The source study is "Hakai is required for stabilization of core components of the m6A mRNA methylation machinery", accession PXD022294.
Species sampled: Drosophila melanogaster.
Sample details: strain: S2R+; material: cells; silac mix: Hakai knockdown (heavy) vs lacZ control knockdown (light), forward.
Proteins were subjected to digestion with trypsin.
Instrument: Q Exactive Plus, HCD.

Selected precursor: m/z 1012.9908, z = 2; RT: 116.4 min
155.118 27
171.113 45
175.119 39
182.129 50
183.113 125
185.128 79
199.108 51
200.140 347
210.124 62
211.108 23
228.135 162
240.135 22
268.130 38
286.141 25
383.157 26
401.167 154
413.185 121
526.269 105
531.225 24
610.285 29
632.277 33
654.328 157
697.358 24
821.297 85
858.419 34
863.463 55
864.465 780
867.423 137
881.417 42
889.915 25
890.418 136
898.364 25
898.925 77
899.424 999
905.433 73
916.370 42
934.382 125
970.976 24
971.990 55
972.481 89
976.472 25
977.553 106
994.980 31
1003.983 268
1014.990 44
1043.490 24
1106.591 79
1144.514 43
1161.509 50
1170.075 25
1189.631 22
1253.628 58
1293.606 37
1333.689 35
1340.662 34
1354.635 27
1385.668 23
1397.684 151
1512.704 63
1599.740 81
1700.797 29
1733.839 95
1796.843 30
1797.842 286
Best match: QVPTSDGSM(+15.99)ELPIQIC(+125.05)R(+10.01) 0.99
Molecular formula: C78[13C]6H139N19[15N]4O30S2 | Error: +4.4 ppm | Bonds covered: 14 of 16 | Order not shown by the fragments: Q1-V2, P12-I13
Assigned peaks: {"171.113": "PT-CO internal", "185.128": "y1", "199.108": "PT internal", "200.140": "a2", "210.124": "b2-H2O", "211.108": "b2-NH3", "228.135": "b2", "268.130": "PTS-H2O internal", "286.141": "PTS internal", "401.167": "PTSD internal", "413.185": "y2", "526.269": "y3", "610.285": "b6-H2O", "654.328": "y4", "864.465": "y6", "867.423": "y15-CH4SO^2", "890.418": "y15-H2O^2", "899.424": "y15^2", "977.553": "y7", "1003.983": "p-H2O^2", "1106.591": "y8", "1161.509": "b11", "1189.631": "y9-CH4SO", "1253.628": "y9", "1333.689": "y11-CH4SO", "1340.662": "y10", "1397.684": "y11", "1512.704": "y12", "1599.740": "y13", "1700.797": "y14", "1733.839": "y15-CH4SO", "1797.842": "y15"}